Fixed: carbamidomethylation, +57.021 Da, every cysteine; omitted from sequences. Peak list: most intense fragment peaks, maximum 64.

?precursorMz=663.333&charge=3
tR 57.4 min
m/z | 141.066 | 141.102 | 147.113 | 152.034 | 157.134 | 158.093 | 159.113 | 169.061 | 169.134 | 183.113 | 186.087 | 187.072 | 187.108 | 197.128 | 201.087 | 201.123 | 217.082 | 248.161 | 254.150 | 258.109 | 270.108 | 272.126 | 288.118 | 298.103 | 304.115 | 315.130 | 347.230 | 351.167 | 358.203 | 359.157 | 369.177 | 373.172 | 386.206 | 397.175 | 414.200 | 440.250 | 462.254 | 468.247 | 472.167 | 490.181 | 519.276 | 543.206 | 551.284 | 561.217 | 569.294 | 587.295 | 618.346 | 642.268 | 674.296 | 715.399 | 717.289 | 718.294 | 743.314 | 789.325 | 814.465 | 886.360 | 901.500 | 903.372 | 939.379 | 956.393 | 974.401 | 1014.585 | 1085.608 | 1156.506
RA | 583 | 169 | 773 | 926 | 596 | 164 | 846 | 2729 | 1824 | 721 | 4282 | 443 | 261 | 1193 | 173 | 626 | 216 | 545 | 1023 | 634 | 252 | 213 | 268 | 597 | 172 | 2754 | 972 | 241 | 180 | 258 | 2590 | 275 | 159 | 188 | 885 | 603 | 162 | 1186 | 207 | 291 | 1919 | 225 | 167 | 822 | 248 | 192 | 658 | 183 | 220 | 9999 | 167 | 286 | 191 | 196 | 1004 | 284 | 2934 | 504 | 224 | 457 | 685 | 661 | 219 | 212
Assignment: GQEVSDTGEAISVPVGDVTK - confident
PTMs: none
Calculated monoisotopic mass: 1986.9746 Da
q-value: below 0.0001
Annotated peaks: y1 at 147.113 | y2 at 248.161 | y3 at 347.230 | y4 at 462.254 | y5 at 519.276 | y6 at 618.346 | y7 at 715.399 | y7²⁺ at 358.203 | y8 at 814.465 | y9 at 901.500 | y10 at 1014.585 | y11 at 1085.608 | b2 at 186.087 | b3 at 315.130 | b4 at 414.200 | b9 at 903.372 | b10 at 974.401 | b2-NH3 at 169.061 | b3-NH3 at 298.103 | b4-NH3 at 397.175 | b10-H2O at 956.393 | b12-H2O at 1156.506 | a2 at 158.093 | a4 at 386.206 | internal VS-CO at 159.113 | internal VP-CO at 169.134 | internal IS-H2O at 183.113 | internal GE at 187.072 | internal VS at 187.108 | internal VP at 197.128 | internal EA at 201.087 | internal IS at 201.123 | internal DT at 217.082 | internal PVG at 254.150 | internal QE at 258.109 | internal TGE-H2O at 270.108 | internal VGD at 272.126 | internal TGE at 288.118 | internal SDT at 304.115 | internal TGEA at 359.157 | internal PVGD at 369.177 | internal GDVT at 373.172 | internal PVGDV at 468.247 | internal PVGDVT at 569.294

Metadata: Sample organism: Microbacterium sp. Experimental condition: strain: HG3. The enzyme used for digestion was trypsin. Analysis was carried out on Q Exactive HF.